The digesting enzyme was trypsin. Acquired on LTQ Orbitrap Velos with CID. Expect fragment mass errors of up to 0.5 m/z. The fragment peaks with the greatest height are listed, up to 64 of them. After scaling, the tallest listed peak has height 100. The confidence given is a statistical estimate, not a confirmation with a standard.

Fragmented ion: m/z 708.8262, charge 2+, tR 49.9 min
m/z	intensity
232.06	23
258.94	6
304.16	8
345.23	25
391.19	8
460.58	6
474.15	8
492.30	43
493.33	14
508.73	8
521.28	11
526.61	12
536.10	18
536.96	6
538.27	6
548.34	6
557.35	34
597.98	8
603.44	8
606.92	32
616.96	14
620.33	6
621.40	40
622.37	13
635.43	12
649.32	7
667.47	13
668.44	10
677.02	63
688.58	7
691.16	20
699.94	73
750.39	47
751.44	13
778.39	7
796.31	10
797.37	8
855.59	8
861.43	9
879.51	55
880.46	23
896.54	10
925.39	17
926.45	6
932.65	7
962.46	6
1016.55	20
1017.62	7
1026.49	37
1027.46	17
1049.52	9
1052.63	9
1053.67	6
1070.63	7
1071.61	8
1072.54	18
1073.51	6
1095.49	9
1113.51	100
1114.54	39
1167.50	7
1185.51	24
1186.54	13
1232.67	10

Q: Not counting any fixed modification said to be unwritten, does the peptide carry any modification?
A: Yes, it carries oxidation on M5.

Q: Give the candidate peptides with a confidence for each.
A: FGVSM[+15.9949]EEEFLGR
Confidence: 99%

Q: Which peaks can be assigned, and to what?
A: 1113.51 is y9; 699.94 is parent-18(2+); 879.51 is y7; 750.39 is y6; 492.30 is y4; 621.40 is y5; 1114.54 is y9 13C; 1026.49 is y8; 557.35 is y9(2+); 606.92 is y10(2+); 345.23 is y3; 1185.51 is b10; 232.06 is y2; 880.46 is y7 13C; 1072.54 is b9; 925.39 is b8; 1027.46 is y8 13C; 493.33 is y4 13C; 751.44 is y6 13C; 622.37 is y5 13C; 1186.54 is b10 13C; 635.43 is y11(2+); 796.31 is b7; 861.43 is y7-18; 1095.49 is y9-18; 597.98 is y10-18(2+); 603.44 is y5-18; 391.19 is b4; 304.16 is b3; 1167.50 is b10-18; 649.32 is b6-18; 778.39 is b7-18; 926.45 is b8 13C; 1073.51 is b9 13C; 538.27 is b5; 548.34 is y9-18(2+)

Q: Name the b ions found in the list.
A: b3, b4, b5, b7, b8, b9 and b10.

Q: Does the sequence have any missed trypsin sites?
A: No missed cleavages.

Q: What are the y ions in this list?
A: y2, y3, y4, y5, y6, y7, y8, y9, y10 and y11.

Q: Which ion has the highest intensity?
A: The signal at m/z 1113.51 is annotated y9: the last 9 residues (SMEEEFLGR), charge 1+.